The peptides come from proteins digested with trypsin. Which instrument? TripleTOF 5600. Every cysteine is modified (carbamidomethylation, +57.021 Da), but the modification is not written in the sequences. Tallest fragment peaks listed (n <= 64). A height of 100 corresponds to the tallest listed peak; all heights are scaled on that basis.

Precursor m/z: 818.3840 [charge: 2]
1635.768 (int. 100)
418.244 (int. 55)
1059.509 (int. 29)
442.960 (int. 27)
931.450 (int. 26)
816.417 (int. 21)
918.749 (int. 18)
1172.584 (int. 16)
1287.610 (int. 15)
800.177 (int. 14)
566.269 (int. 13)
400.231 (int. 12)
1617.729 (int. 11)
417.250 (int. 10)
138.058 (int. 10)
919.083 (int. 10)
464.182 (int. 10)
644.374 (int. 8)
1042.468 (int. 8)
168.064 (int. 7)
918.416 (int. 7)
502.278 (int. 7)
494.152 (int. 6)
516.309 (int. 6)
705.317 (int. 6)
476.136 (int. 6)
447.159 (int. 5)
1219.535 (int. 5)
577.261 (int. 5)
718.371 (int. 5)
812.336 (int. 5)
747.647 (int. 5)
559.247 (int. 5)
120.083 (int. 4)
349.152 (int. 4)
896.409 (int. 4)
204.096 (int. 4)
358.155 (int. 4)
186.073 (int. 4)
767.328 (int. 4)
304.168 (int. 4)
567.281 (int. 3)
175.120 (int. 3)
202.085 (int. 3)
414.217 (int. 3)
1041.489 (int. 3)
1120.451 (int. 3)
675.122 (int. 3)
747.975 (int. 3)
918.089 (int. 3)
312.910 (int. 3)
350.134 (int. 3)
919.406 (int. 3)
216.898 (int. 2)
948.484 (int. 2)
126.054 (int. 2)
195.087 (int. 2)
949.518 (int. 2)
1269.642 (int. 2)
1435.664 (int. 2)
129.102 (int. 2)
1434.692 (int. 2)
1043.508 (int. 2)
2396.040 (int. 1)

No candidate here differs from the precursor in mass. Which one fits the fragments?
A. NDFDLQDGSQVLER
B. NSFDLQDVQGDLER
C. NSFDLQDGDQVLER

Answer: C
b and y ion matches: 6 for A, 15 for B and 17 for C.

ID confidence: confident, 99%
Labelled peaks: y1 at 175.12 | y3 at 417.25 | y4 at 516.31 | y5 at 644.37 | y7 at 816.42 | y8 at 931.45 | y9 at 1059.51 | y10 at 1172.58 | y11 at 1287.61 | y12 at 1434.69 | b2 at 202.09 | b3 at 349.15 | b4 at 464.18 | b5 at 577.26 | b6 at 705.32 | b10 at 1120.45 | b11 at 1219.54 | y9-18 at 1041.49 | y9-17 at 1042.47 | b4-17 at 447.16 | b5-18 at 559.25 | precursor at 1635.77 | int SFD at 350.13 | imm(F) at 120.08